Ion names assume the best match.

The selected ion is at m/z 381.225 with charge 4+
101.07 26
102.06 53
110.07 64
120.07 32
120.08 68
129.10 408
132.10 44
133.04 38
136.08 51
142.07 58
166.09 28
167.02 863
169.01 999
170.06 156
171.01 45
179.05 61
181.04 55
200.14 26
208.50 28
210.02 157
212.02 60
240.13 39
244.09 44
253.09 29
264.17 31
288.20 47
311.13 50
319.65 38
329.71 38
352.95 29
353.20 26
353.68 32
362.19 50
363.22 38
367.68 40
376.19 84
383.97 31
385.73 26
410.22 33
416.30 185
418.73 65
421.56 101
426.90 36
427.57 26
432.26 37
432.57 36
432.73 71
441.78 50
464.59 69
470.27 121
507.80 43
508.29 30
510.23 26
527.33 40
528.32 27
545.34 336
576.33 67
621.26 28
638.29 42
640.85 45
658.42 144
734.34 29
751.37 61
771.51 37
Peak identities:
101.07,Imm-Q
102.06,Imm-E
110.07,Imm-H
132.10,y1
200.14,y3-NH3++
264.17,y4-H2O++
288.20,y2
329.71,y5++
352.95,y11++++
353.20,y11++++ isotope
367.68,b6-NH3++
376.19,b6++
416.30,y3
427.57,y10+++
432.73,b7++
441.78,y7-NH3++
470.27,y11+++
507.80,y8++
510.23,int KEHD
527.33,y4-H2O
528.32,y4-NH3
545.34,y4
576.33,y9++
640.85,y10++
658.42,y5
751.37,b6
771.51,y6
Proposed peptide: LKEHDQLIEKRL - 99%
PTMs: none; Theoretical neutral mass: 1520.8675 Da; Cleavages seen: 10 of 11; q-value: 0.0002; Order taken from the database: D5-Q6

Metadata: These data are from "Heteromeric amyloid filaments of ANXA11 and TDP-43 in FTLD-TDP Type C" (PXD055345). Organism of origin: Homo sapiens. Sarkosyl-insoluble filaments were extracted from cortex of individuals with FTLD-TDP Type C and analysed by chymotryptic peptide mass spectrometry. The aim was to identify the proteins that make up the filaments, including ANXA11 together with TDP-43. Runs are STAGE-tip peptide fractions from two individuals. Experimental condition: material: prefrontal cortex, sarkosyl-insoluble filament extract; clinical group: FTLD-TDP type C; extract: sarkosyl-insoluble, chymotrypsin digest; fraction: 2. enzyme=chymotrypsin. Instrument: Q Exactive Plus, HCD.